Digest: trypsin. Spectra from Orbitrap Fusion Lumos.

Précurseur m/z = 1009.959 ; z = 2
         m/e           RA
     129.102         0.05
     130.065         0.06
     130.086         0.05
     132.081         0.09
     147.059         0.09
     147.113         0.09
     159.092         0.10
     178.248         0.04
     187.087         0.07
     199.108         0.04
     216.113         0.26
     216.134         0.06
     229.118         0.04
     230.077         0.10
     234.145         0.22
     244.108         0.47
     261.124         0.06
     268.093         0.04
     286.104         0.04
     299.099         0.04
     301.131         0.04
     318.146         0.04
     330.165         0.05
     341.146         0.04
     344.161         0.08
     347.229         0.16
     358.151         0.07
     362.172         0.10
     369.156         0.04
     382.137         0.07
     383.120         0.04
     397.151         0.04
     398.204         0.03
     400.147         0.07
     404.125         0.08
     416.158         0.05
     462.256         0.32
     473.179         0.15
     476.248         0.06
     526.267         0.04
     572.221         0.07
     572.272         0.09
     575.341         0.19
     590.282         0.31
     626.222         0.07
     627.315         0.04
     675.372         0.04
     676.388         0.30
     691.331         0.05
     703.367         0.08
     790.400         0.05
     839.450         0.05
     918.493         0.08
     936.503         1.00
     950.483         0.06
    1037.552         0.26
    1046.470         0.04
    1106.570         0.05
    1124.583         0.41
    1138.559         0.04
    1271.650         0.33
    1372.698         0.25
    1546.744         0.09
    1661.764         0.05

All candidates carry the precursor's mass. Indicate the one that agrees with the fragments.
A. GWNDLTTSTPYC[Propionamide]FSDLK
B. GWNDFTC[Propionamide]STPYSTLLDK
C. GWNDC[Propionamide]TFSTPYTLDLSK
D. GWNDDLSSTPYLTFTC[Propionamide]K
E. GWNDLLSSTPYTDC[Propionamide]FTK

Option C. Matched b and y ions stand at 7 for A, 11 for B, 17 for C, 6 for D and 6 for E.

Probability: 0.90
What each peak is:
m/z 129.102: y1-H2O
m/z 130.086: y1-NH3
m/z 147.113: y1
m/z 159.092: imm(W)
m/z 199.108: internal TP
m/z 216.113: a2
m/z 216.134: y2-H2O
m/z 229.118: internal LD
m/z 230.077: internal ND
m/z 234.145: y2
m/z 244.108: b2
m/z 261.124: internal PY
m/z 301.131: internal WN
m/z 330.165: internal TLD
m/z 344.161: internal TPY-H2O
m/z 347.229: y3
m/z 358.151: b3
m/z 362.172: internal TPY
m/z 404.125: internal NDC[Propionamide]
m/z 416.158: internal WND
m/z 462.256: y4
m/z 473.179: b4
m/z 575.341: y5
m/z 590.282: internal PYTLD
m/z 676.388: y6
m/z 703.367: internal PYTLDL
m/z 839.450: y7
m/z 918.493: y8-H2O
m/z 936.503: y8
m/z 1037.552: y9
m/z 1106.570: y10-H2O
m/z 1124.583: y10
m/z 1271.650: y11
m/z 1372.698: y12
m/z 1546.744: y13
m/z 1661.764: y14